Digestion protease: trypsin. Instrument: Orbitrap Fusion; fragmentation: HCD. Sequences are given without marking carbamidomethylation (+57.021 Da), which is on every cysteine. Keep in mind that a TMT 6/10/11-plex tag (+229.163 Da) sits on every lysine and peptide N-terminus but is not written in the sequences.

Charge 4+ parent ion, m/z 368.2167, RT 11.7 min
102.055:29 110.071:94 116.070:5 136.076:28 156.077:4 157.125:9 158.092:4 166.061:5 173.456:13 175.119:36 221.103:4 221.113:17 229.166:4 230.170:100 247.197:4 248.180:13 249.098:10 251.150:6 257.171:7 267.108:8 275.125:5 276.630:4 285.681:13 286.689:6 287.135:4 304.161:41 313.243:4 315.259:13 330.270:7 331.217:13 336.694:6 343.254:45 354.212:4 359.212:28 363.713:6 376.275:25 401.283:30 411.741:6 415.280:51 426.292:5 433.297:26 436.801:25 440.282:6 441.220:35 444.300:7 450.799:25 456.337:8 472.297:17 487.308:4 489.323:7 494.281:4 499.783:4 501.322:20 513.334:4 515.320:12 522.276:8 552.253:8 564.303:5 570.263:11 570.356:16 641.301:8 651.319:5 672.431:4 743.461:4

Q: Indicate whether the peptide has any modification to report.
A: No modifications to list.

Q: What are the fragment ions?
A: [(102.06, "imm E"), (110.07, "imm H"), (158.09, "y1-NH3"), (175.12, "y1"), (221.11, "y3++"), (230.17, "tag ion"), (249.10, "EH-H2O internal"), (267.11, "EH internal"), (276.63, "y4-H2O++"), (287.14, "y2-NH3"), (304.16, "y2"), (315.26, "a1"), (343.25, "b1"), (363.71, "prec-H2O++++"), (415.28, "b3++"), (441.22, "y3"), (444.30, "a2"), (450.80, "b4++"), (472.30, "b2"), (487.31, "EK internal"), (499.78, "y6++"), (515.32, "b5++"), (552.25, "y4-H2O"), (564.30, "y7++"), (570.26, "y4"), (641.30, "y5")]

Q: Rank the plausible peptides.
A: LEKAEHER (very high, 99%)

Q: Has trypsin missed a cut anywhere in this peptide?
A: 1 missed, following K3.

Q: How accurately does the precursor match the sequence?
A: -1.8 ppm, based on a calculated m/z of 368.2174.